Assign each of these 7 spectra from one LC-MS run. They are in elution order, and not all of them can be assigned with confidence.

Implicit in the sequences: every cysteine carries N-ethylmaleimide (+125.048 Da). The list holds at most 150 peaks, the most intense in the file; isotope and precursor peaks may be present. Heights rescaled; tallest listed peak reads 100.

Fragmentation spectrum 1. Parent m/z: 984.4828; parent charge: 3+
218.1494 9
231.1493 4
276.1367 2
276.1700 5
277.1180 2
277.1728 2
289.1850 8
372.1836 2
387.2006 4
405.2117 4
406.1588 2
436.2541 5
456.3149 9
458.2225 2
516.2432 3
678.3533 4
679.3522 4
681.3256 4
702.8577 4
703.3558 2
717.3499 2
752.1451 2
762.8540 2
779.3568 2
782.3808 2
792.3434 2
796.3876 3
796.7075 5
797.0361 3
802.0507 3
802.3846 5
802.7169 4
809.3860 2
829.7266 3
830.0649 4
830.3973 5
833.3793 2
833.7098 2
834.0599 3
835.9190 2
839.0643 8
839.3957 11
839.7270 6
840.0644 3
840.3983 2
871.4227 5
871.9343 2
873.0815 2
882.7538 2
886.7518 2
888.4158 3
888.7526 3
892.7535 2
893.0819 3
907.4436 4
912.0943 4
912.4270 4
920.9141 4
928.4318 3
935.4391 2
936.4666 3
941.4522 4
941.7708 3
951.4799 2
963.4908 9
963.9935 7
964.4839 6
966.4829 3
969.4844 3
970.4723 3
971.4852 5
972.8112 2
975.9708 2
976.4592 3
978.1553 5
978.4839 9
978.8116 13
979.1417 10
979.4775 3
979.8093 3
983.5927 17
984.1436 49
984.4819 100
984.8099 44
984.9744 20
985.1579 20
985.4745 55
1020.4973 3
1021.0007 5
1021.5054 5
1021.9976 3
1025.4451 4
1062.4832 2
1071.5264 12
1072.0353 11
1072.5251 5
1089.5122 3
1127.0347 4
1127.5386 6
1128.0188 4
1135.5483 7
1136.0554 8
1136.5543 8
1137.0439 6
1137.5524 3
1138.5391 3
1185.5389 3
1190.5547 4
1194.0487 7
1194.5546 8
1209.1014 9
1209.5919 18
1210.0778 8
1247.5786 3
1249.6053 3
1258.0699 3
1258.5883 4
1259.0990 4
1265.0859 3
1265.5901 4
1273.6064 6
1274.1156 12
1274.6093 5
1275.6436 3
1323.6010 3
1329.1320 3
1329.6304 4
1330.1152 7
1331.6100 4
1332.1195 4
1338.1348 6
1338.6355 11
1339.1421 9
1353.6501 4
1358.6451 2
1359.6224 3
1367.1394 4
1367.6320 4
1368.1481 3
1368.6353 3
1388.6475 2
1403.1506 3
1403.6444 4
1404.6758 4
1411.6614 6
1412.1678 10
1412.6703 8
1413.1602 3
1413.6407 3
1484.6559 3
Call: KFEEFQTDLAAHEERVNEVNQFAAK at M+1 - high, 99%
Mods: none | Calculated monoisotopic mass: 2949.4257 Da | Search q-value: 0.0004
Fragment assignments:
ion	m/z
y2	218.15
b2	276.17
int FE	277.12
b2+i	277.17
y3	289.19
b3-18	387.20
b3	405.21
int FEE	406.16
y4	436.25
int QTDL	458.22
b4-18	516.24
y6	678.35
y6+i	679.35
b5	681.33
y12^2	702.86
y12^2+i	703.36
b6-17	792.34
b6	809.39
y14^2	835.92
y15^2	871.42
y24^3	941.45
y17^2	963.49
y17^2+i	963.99
parent-18^3	978.16
parent-18^3+i	978.48
parent-18^3+2i	978.81
parent-18^3+3i	979.14
parent^3	984.14
parent^3+i	984.48
parent^3+2i	984.81
y9	1020.50
y18^2	1021.00
y18^2+i	1021.51
b8	1025.45
y19^2	1071.53
y19^2+i	1072.04
y20-17^2	1127.03
y20-17^2+i	1127.54
b19-18^2	1128.02
y20^2	1135.55
y20^2+i	1136.06
y20^2+2i	1136.55
b9	1138.54
b20-17^2	1185.54
b20^2	1194.05
b20^2+i	1194.55
y21^2	1209.10
b10	1209.59
b21^2	1258.07
y22-17^2	1265.09
y22-17^2+i	1265.59
y22^2	1273.61
y22^2+i	1274.12
y22^2+2i	1274.61
y23-18^2	1329.13
y23-18^2+i	1329.63
b22^2	1331.61
b22^2+i	1332.12
y23^2	1338.13
y23^2+i	1338.64
y23^2+2i	1339.14
b23-17^2	1358.65
b23^2	1367.14
b23^2+i	1367.63
y24-17^2	1403.15
y24-17^2+i	1403.64
y24^2	1411.66
y24^2+i	1412.17
y24^2+2i	1412.67
y24^2+3i	1413.16

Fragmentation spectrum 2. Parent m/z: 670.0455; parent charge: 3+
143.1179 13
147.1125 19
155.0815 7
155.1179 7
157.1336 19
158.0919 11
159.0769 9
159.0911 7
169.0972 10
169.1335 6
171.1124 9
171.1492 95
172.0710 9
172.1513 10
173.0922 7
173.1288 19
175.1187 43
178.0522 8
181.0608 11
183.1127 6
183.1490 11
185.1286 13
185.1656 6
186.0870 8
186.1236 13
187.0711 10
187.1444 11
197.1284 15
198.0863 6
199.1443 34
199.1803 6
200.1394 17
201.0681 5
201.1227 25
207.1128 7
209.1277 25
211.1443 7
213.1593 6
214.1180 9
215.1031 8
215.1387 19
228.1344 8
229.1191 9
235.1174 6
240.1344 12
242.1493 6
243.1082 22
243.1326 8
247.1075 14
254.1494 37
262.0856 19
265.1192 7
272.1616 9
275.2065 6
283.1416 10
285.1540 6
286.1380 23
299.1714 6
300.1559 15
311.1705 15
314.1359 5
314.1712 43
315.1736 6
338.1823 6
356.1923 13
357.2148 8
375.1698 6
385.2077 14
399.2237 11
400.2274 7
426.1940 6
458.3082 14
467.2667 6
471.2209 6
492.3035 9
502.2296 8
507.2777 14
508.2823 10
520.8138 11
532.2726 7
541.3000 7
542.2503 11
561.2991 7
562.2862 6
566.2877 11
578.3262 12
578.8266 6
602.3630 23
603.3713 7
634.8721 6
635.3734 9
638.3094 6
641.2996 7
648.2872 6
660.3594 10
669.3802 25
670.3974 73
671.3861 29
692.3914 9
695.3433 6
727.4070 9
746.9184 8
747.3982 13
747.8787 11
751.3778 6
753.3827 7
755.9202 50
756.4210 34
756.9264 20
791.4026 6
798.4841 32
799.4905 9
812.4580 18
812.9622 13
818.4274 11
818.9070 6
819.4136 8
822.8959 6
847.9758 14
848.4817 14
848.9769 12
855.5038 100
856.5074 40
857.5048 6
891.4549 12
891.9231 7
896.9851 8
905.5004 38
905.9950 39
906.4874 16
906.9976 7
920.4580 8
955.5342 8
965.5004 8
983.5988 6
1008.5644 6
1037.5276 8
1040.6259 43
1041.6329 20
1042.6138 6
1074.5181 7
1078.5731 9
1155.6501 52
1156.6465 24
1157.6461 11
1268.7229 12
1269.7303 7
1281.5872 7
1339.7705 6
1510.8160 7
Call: VVDALGNAIDGKGPVGSK(ac)IR - medium, 80%; alternatively another sequence or form - very low, 20%
Fragment assignments:
ion	m/z
imm K(ac)	143.12
int GP	155.08
int AL-28	157.13
y1-17	158.09
int DA-28	159.08
int PV-28	169.13
int LG	171.11
a2	171.15
int GN	172.07
a2+i	172.15
y1	175.12
int AL	185.13
int NA	186.09
int GK	186.12
int DA	187.07
int PV	197.13
b2	199.14
int ID-28	201.12
int VD	215.10
int ID	229.12
int ALG	242.15
int GNA	243.11
int GPV	254.15
int LGN	285.15
int VDA	286.14
int NAI	299.17
int DAL	300.16
int GPVG	311.17
b3	314.17
b3+i	315.17
int ALGN	356.19
a4	357.21
b4	385.21
int VDAL	399.22
y3	458.31
y9^2	492.30
y10^2	520.81
y11^2	578.33
y11^2+i	578.83
y5	602.36
y5+i	603.37
y12^2	634.87
y12^2+i	635.37
y14^2	727.41
y15-18^2	746.92
y15-17^2	747.40
y15^2	755.92
y15^2+i	756.42
y15^2+2i	756.93
y7	798.48
y7+i	799.49
y16^2	812.46
y16^2+i	812.96
y17^2	847.98
y17^2+i	848.48
y17^2+2i	848.98
y8	855.50
y8+i	856.51
y8+2i	857.50
y18-17^2	896.99
y18^2	905.50
y18^2+i	906.00
y9	983.60
y10	1040.63
y10+i	1041.63
y11	1155.65
y11+i	1156.65
y11+2i	1157.65
y12	1268.72
y12+i	1269.73
y13	1339.77
y15	1510.82

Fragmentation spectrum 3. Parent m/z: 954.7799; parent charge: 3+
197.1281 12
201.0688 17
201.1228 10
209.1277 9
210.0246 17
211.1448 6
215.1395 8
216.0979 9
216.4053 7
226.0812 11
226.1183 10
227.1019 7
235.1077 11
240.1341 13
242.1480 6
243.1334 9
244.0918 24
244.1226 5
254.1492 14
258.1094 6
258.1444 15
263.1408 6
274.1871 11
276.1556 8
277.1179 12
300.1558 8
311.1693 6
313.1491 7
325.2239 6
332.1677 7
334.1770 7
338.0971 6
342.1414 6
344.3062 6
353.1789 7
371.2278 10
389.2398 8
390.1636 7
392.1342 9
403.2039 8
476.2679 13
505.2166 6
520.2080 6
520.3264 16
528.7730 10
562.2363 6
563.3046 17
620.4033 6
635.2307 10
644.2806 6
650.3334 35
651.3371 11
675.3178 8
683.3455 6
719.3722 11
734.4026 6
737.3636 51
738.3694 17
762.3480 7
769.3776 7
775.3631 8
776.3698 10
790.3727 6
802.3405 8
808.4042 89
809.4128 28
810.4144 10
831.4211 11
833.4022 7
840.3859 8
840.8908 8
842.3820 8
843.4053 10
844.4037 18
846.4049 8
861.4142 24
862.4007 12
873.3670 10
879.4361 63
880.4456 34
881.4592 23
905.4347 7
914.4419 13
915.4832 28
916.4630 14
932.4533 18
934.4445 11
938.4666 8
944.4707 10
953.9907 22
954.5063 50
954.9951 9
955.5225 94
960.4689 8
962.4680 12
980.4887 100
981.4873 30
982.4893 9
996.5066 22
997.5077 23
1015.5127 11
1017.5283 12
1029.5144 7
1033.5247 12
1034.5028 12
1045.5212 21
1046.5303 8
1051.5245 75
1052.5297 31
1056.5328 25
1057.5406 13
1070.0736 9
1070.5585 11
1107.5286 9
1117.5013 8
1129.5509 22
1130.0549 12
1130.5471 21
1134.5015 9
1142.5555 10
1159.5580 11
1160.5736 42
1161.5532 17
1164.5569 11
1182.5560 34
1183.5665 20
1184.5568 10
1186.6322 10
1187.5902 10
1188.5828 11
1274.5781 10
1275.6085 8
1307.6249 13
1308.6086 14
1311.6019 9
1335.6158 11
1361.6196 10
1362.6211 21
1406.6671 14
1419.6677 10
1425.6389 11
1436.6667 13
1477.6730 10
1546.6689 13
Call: EKLCYVALDFENEMATAASSSSLEK at M+1 - high, 99%
Mods: only the fixed ones | Calculated monoisotopic mass: 2860.3147 Da | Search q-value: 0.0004
Fragment assignments:
ion	m/z
int SL	201.12
int LE-28	215.14
int EN-28	216.10
int EN-18	226.08
b2-18	240.13
int LE	243.13
int EN	244.09
b2	258.14
y2	276.16
int FE	277.12
int ALD	300.16
int YVA	334.18
b3	371.23
y3	389.24
y4	476.27
y5	563.30
y6	650.33
y6+i	651.34
y7	737.36
y7+i	738.37
b5	762.35
y8	808.40
y8+i	809.41
y8+2i	810.41
b13^2	840.39
b13^2+i	840.89
y16-18^2	842.38
b6-18	843.41
b6-17	844.40
b6	861.41
y9-17	862.40
y9	879.44
y9+i	880.45
b7-18	914.44
b7	932.45
y10-18	962.47
y10	980.49
y10+i	981.49
y10+2i	982.49
y11-18	1033.52
y11-17	1034.50
b8	1045.52
b8+i	1046.53
y11	1051.52
y11+i	1052.53
b9-18	1142.56
b9	1160.57
y12-18	1164.56
y12	1182.56
y12+i	1183.57
b10	1307.62
y13	1311.60
b11-17	1419.67
y14	1425.64
b11	1436.67

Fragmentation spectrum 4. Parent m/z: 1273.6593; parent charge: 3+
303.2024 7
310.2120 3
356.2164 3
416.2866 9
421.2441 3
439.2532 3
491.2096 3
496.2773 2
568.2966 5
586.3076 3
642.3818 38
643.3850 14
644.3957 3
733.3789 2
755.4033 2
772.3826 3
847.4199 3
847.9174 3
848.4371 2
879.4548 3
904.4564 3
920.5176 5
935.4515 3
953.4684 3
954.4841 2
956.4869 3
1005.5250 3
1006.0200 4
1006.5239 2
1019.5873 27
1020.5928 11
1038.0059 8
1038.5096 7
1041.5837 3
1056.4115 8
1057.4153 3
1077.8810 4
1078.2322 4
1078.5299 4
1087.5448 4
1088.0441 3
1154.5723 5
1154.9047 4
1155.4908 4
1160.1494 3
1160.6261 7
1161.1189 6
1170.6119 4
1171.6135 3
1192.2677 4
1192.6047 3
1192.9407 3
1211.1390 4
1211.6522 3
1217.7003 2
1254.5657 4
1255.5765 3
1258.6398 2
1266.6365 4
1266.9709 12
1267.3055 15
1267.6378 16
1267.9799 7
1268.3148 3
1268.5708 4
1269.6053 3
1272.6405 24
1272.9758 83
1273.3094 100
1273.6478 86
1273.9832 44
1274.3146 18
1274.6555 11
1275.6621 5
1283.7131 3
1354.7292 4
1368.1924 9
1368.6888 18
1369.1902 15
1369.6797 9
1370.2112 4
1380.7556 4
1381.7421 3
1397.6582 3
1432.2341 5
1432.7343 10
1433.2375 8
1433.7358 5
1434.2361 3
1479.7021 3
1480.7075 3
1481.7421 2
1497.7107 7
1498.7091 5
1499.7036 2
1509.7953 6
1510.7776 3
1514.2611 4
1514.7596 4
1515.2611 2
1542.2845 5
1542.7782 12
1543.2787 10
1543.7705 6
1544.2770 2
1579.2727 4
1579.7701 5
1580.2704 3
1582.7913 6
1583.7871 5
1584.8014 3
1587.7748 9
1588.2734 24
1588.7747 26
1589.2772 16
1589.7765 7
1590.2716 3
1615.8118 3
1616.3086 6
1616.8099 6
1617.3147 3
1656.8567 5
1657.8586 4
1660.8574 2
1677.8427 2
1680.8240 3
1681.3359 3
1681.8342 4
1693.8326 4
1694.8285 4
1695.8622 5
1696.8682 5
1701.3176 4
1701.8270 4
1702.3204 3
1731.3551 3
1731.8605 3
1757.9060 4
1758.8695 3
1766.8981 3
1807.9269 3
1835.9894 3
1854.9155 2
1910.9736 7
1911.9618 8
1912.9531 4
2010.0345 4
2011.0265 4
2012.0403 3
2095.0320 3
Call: ELLTEFGYKGEETPVIVGSALCALEQRDPELGVK at M+3 - high, 99%
Mods: only the fixed ones | Calculated monoisotopic mass: 3814.9339 Da | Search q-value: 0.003
Fragment assignments:
ion	m/z
y3	303.20
int PVI	310.21
b3	356.22
y4	416.29
b4-18	439.25
int PELGV	496.28
b5-18	568.30
b5	586.31
y6	642.38
y6+i	643.39
b6	733.38
b7-18	772.38
b15^2	847.42
b15^2+i	847.92
y14^2	848.44
b8-18	935.45
b8	953.47
y18^2	1005.53
y18^2+i	1006.02
y18^2+2i	1006.52
y9	1041.58
y10	1170.61
y10+i	1171.61
b23-17^2	1258.64
parent-18^3	1266.64
parent-17^3	1266.97
parent-17^3+i	1267.31
parent-17^3+2i	1267.64
parent-17^3+3i	1267.98
y11	1283.71
y12	1354.73
y25^2	1368.19
y25^2+i	1368.69
y25^2+2i	1369.19
y26^2	1432.23
y26^2+i	1432.73
y26^2+2i	1433.24
y26^2+3i	1433.74
b13-18	1479.70
b13-18+i	1480.71
b13	1497.71
b13+i	1498.71
b13+2i	1499.70
y28^2	1542.28
y28^2+i	1542.78
y28^2+2i	1543.28
y28^2+3i	1543.77
y13	1582.79
y13+i	1583.79
y13+2i	1584.80
b28^2	1587.77
b28^2+i	1588.27
b28^2+2i	1588.77
b28^2+3i	1589.28
y29^2	1615.81
y29^2+i	1616.31
y29^2+2i	1616.81
y29^2+3i	1617.31
y14-18	1677.84
b15	1693.83
b15+i	1694.83
y14	1695.86
y14+i	1696.87
y15	1766.90
y17	1910.97
y17+i	1911.96
y17+2i	1912.95
y18	2010.03
y18+i	2011.03
y18+2i	2012.04

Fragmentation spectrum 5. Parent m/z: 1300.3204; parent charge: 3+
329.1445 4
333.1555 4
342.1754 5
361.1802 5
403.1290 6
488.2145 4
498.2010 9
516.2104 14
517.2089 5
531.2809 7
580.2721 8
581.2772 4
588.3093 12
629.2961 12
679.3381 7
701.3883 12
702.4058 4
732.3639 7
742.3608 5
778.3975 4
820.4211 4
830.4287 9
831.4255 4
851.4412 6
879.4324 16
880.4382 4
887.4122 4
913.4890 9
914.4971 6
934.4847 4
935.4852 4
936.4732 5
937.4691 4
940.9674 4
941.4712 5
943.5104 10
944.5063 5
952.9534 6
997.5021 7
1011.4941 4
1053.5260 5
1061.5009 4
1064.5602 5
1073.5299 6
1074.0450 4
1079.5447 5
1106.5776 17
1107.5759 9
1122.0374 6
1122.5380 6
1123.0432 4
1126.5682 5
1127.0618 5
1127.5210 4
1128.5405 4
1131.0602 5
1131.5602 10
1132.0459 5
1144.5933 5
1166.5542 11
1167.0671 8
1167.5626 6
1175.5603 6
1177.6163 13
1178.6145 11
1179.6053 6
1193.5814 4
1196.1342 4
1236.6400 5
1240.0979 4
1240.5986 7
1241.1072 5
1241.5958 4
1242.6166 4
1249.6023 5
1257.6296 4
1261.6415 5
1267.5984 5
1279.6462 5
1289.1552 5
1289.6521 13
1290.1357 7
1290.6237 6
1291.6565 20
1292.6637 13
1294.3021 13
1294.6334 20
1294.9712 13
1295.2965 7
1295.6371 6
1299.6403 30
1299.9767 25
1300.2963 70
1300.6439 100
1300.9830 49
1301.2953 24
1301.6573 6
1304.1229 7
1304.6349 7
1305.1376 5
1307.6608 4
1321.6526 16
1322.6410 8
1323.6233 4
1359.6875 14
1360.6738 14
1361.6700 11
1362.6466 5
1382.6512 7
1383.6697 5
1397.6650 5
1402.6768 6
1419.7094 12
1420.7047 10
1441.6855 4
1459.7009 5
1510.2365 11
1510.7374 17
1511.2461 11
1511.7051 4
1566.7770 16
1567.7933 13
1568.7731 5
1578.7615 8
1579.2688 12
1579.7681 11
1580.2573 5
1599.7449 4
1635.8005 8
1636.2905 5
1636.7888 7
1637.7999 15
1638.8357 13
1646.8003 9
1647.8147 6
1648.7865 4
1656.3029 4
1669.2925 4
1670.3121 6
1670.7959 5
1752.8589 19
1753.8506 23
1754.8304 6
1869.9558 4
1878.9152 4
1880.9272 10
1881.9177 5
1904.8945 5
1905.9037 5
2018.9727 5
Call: CSSILLHGKEQPLDEELKDAFQNAYLELGGLGER at M+1 - high, 99%
Mods: only the fixed ones | Calculated monoisotopic mass: 3896.9255 Da | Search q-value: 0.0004
Fragment assignments:
ion	m/z
y3	361.18
b3	403.13
a4	488.21
b4-18	498.20
b4	516.21
b4+i	517.21
y5	531.28
y6	588.31
b5	629.30
y7	701.39
b6	742.36
y8	830.43
y8+i	831.43
a7	851.44
b7	879.43
b7+i	880.44
b8	936.47
b8+i	937.47
y9	943.51
y9+i	944.51
b16^2	952.95
y18^2	997.50
y19-17^2	1053.53
b9	1064.56
b18^2	1073.53
y10	1106.58
y10+i	1107.58
b19-18^2	1122.04
b19-18^2+i	1122.54
b19-18^2+2i	1123.04
y20^2	1126.57
y20^2+i	1127.06
b19^2	1131.06
b19^2+i	1131.56
b20^2	1166.55
y21-17^2	1175.56
y11	1177.62
y11+i	1178.61
b10	1193.58
b21^2	1240.10
b21^2+i	1240.60
b21^2+2i	1241.11
y23^2	1289.16
y23^2+i	1289.65
y12	1291.66
y12+i	1292.66
parent-17^3	1294.30
parent-17^3+i	1294.63
parent-17^3+2i	1294.97
parent-17^3+3i	1295.30
parent^3	1299.98
b22^2	1304.12
b22^2+i	1304.63
b22^2+2i	1305.14
b11	1321.65
y13-17	1402.68
y13	1419.71
y13+i	1420.70
y27^2	1510.24
y27^2+i	1510.74
y27^2+2i	1511.25
y14	1566.78
y14+i	1567.79
y28^2	1578.76
y28^2+i	1579.27
y28^2+2i	1579.77
y28^2+3i	1580.26
y15	1637.80
b14	1646.80
b14+i	1647.81
y16	1752.86
y16+i	1753.85
y17	1880.93
y17+i	1881.92
b16	1904.89
b16+i	1905.90

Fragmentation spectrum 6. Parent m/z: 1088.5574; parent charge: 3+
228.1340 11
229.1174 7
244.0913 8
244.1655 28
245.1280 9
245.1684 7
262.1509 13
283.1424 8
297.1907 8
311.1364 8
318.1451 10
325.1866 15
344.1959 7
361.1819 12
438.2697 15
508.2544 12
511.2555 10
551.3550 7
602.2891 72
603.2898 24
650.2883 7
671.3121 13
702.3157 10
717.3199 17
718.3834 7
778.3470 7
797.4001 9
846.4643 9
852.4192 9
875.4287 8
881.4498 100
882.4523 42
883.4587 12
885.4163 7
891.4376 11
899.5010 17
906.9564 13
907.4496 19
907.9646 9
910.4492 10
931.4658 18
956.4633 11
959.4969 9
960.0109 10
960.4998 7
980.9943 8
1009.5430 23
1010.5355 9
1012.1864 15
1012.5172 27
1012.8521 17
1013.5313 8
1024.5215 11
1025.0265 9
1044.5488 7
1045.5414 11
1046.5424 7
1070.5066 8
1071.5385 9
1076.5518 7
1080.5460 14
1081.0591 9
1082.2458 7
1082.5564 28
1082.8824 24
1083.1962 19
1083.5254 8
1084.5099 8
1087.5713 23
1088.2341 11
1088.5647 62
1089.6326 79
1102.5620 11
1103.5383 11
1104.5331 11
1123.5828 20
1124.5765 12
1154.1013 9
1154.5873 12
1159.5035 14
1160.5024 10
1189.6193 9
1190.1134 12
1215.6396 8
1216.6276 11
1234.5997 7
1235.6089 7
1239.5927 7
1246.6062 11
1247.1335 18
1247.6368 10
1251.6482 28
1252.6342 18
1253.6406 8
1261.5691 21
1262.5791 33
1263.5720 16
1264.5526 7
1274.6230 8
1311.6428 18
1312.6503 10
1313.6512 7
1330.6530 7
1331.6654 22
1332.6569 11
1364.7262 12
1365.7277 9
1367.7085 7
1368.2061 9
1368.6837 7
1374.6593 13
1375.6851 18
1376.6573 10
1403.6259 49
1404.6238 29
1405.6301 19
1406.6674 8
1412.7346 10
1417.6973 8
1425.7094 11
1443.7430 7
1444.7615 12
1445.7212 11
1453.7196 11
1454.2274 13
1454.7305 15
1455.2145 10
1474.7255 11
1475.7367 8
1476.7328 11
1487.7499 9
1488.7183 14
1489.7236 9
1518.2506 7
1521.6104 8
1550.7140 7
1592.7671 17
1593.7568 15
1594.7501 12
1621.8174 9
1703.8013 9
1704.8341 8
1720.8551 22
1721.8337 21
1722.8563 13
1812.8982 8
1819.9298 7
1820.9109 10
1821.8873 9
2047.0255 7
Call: EVKGDLENAFLNLVQCIQNKPLYFADR at M+1 - fairly high, 90%; alternatively EVKGDLENAFLN(deam)LVQCIQNKPLYFADR - very low, 10%
Mods: only the fixed ones | Calculated monoisotopic mass: 3261.6492 Da | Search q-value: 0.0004
Fragment assignments for the leading candidate:
ion	m/z
b2	229.12
y3	361.18
y4	508.25
b5-18	511.26
y5	671.31
y13-17^2	852.42
y7	881.45
y7+i	882.45
y7+2i	883.46
b8	885.42
y14^2	910.45
b9	956.46
y8	1009.54
y25^3	1012.19
y25^3+i	1012.52
y25^3+2i	1012.85
y17-18^2	1071.54
y17^2	1080.55
parent-17^3	1082.56
parent-17^3+i	1082.88
b10	1103.54
b10+i	1104.53
y9	1123.58
y9+i	1124.58
y18^2	1154.10
y19^2	1189.62
y19^2+i	1190.11
b11	1216.63
y10-17	1234.60
y10-17+i	1235.61
y10	1251.65
b12	1330.65
b12+i	1331.67
y11	1364.73
y11+i	1365.73
y22^2	1367.71
y22^2+i	1368.21
b13-18	1425.71
b13	1443.74
y24^2	1453.72
y24^2+i	1454.23
y24^2+2i	1454.73
y12	1592.77
y12+i	1593.76
y12+2i	1594.75
y13-17	1703.80
y13	1720.86
y14	1819.93
y16	2047.03

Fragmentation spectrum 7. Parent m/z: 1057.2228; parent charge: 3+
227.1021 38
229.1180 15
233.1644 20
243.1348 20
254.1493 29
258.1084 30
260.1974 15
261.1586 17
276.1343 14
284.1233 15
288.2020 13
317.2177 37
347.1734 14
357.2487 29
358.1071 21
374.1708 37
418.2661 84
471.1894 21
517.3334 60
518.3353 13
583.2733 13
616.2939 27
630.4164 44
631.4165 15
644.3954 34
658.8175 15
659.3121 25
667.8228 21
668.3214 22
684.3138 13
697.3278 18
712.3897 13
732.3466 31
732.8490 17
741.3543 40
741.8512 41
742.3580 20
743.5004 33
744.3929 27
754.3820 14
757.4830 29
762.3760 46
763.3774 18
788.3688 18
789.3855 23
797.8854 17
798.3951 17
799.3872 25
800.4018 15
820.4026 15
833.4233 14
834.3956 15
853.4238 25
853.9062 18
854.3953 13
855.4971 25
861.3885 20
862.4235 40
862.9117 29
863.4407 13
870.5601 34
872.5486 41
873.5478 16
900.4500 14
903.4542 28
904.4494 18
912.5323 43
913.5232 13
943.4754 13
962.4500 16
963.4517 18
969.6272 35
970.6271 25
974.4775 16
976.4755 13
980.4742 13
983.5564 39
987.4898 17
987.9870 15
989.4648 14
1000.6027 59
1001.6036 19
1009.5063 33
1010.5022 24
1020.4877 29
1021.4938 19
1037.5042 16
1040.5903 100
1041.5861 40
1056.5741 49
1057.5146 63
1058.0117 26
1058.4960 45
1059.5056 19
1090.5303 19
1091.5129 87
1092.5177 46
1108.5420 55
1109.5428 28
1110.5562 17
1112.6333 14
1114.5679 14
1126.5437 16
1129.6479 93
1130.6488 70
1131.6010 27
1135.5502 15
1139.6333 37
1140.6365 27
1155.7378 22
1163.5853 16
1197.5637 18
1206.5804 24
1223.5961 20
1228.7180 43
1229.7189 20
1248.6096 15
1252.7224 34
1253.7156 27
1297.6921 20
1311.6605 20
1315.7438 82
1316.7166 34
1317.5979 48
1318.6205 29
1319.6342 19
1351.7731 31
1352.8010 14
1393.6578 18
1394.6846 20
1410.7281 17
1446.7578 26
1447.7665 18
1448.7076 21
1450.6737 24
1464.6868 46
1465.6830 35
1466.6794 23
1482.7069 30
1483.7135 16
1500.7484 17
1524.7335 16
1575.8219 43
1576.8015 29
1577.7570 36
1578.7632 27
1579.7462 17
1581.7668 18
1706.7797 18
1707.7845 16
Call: VLCELADLQDKEVGDGTTSVVIIAAELLK at M+2 - medium, 80%; alternatively another sequence or form - very low, 20%
Fragment assignments:
ion	m/z
y2	260.20
y6	644.40
b11-18^2	668.32
b12^2	741.85
b12^2+i	742.36
b6	754.38
y7	757.48
y8	870.56
y9	969.63
y9+i	970.63
b20-17^2	1091.51
y11	1155.74
b22-17^2	1197.56
b12-18	1464.69
b12-18+i	1465.68
b12-18+2i	1466.68
b12	1482.71
b12+i	1483.71
b13	1581.77

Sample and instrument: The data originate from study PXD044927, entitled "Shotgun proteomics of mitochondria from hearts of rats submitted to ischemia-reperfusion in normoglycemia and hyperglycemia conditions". The sample is from Rattus norvegicus. Conditions of this sample: material: cardiac mitochondria; treatment: ex vivo ischemia-reperfusion; medium: hyperglycemic Krebs-Henseleit buffer. Proteolytic enzyme: trypsin. The measurements were made on Q Exactive HF.